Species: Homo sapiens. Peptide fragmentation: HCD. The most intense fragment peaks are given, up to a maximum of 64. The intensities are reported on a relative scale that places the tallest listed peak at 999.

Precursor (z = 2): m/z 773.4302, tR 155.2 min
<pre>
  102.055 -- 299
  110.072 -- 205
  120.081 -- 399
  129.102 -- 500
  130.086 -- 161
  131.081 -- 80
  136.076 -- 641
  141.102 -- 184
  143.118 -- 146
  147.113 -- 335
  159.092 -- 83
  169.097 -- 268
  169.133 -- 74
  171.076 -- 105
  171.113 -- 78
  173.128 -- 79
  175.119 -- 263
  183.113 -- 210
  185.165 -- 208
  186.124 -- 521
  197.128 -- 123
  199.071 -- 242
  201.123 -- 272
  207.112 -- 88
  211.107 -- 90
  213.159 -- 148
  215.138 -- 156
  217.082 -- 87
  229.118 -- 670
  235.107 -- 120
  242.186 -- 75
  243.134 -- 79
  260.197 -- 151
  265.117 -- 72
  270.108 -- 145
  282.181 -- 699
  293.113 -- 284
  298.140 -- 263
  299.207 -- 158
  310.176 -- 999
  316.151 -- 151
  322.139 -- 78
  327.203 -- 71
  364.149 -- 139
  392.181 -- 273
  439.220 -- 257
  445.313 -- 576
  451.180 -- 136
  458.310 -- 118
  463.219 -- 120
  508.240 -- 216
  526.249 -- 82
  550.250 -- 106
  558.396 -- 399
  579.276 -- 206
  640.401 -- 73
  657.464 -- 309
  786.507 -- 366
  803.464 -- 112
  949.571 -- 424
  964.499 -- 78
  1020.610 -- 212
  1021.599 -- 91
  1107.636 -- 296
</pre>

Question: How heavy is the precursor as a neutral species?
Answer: Applying (m/z − 1.00728) × 2 yields 1544.846 Da.

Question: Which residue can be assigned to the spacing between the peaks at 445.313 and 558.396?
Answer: Between the peaks lies a gap of 113.083, matching leucine or isoleucine (L/I), for which the residue mass is 113.084.

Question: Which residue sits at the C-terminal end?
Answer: Glycine [G].

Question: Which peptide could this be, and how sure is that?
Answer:
- [Gln->pyro-Glu]-QVVESAYEVIKLKG (99%)

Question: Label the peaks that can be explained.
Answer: 445.313 = y4 | 558.396 = y5 | 657.464 = y6 | 786.507 = y7 | 949.571 = y8 | 1020.610 = y9 | 1107.636 = y10 | 211.107 = b2 | 310.176 = b3 | 439.220 = b4 | 526.249 = b5 | 186.124 = y2-H2O | 299.207 = y3-H2O | 508.240 = b5-H2O | 579.276 = b6-H2O | 183.113 = a2 | 282.181 = a3 | 185.165 = internal-VI-CO | 199.071 = internal-ES-H2O | 201.123 = internal-VE-CO | 207.112 = internal-AY-CO | 213.159 = internal-VI | 217.082 = internal-ES | 229.118 = internal-VE | 235.107 = internal-AY | 242.186 = internal-IK | 265.117 = internal-YE-CO | 293.113 = internal-YE | 298.140 = internal-VES-H2O | 316.151 = internal-VES | 322.139 = internal-SAY | 364.149 = internal-AYE | 392.181 = internal-YEV | 451.180 = internal-ESAY | 463.219 = internal-AYEV | 102.055 = imm E | 136.076 = imm Y

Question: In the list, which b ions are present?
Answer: b2, b3, b4 and b5.

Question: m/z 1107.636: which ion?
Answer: The signal at m/z 1107.636 corresponds to y10, namely the last 10 residues (SAYEVIKLKG), charge 1+.